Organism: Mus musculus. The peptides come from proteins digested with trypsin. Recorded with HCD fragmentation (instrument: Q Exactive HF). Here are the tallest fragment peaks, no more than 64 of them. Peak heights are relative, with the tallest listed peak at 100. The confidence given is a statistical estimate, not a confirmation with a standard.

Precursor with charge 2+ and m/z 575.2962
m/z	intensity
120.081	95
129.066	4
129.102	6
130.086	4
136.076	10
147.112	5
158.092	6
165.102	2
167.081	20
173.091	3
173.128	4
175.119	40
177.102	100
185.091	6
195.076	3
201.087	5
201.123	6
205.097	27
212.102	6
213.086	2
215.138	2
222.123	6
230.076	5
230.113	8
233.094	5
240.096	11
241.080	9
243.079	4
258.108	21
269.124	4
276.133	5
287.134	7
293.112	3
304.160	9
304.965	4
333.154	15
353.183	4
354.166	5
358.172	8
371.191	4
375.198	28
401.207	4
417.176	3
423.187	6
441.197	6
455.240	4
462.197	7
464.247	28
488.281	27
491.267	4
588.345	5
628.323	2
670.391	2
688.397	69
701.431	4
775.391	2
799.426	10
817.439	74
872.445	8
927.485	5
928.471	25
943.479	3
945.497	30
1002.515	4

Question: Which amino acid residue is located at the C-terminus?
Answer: Arginine [R].

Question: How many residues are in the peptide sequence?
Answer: Residue count: 10.

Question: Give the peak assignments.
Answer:
- a2, 177.10
- imm F, 120.08
- y7, 817.44
- y6, 688.40
- y1, 175.12
- y8, 945.50
- y3, 375.20
- y8-H2O++, 464.25
- y4, 488.28
- b2, 205.10
- y8-NH3, 928.47
- internal QE, 258.11
- b3, 333.15
- internal QE-H2O, 240.10
- y7-H2O, 799.43
- y2, 304.16
- internal QE-CO, 230.11
- y3-NH3, 358.17
- b4, 462.20
- y2-NH3, 287.13
- y1-NH3, 158.09
- internal LS, 201.12
- y8-H2O, 927.49
- internal AE, 201.09
- internal FQ, 276.13
- internal LS-CO, 173.13
- internal QEL-H2O, 353.18
- internal QEL, 371.19
- internal AE-CO, 173.09
- y6-H2O, 670.39
- b7, 775.39

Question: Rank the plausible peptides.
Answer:
* GFQELSLAER - very high, 99%

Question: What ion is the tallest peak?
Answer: Ion: a2. m/z: 177.102. Corresponds to the first 2 residues (GF), charge 1+, minus CO.